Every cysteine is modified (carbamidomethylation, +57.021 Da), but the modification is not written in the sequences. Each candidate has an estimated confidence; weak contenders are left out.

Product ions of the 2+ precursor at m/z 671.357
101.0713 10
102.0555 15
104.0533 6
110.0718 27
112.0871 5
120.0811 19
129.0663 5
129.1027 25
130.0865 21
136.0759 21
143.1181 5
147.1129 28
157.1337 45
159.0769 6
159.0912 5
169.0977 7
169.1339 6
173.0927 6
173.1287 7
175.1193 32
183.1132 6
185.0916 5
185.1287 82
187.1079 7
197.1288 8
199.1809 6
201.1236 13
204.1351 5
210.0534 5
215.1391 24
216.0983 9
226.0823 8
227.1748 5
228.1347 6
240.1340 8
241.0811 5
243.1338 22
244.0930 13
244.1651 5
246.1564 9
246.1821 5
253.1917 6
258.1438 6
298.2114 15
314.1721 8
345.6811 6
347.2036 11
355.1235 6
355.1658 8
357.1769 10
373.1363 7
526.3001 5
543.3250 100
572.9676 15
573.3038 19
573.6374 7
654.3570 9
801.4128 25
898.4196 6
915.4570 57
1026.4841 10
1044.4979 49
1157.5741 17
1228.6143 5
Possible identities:
1) LALENEEPVTAR [99%]
Modifications: none | Elemental formula: C57H96N16O21 | Monoisotopic mass: 1340.6936 Da | Backbone bonds with an ion: 9 of 11 | Species: Caenorhabditis elegans
Assignments: [(543.3250, "y5"), (185.1287, "b2"), (915.4570, "y8"), (1044.4979, "y9"), (157.1337, "a2"), (175.1193, "y1"), (801.4128, "y7"), (215.1391, "int. LE-CO"), (243.1338, "int. LE"), (1157.5741, "y10"), (298.2114, "b3"), (102.0555, "immonium E"), (201.1236, "int. VT"), (244.0930, "int. EN"), (347.2036, "y3"), (1026.4841, "y9-H2O"), (357.1769, "int. LEN"), (246.1564, "y2"), (216.0983, "int. EN-CO"), (654.3570, "y6-H2O"), (226.0823, "int. EN-H2O"), (197.1288, "int. PV"), (314.1721, "int. ALE"), (173.1287, "int. VT-CO"), (373.1363, "int. ENE"), (183.1132, "int. VT-H2O"), (173.0927, "int. TA"), (898.4196, "y8-NH3"), (169.1339, "int. PV-CO"), (355.1235, "int. ENE-H2O"), (112.0871, "immonium R-NH3"), (526.3001, "y5-NH3"), (1228.6143, "y11")]

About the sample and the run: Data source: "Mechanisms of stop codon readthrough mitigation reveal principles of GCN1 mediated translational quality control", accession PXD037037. The study covers Caenorhabditis elegans and Homo sapiens. Digestion protease: trypsin. The instrument in this experiment was Q Exactive HF; ions were fragmented by HCD.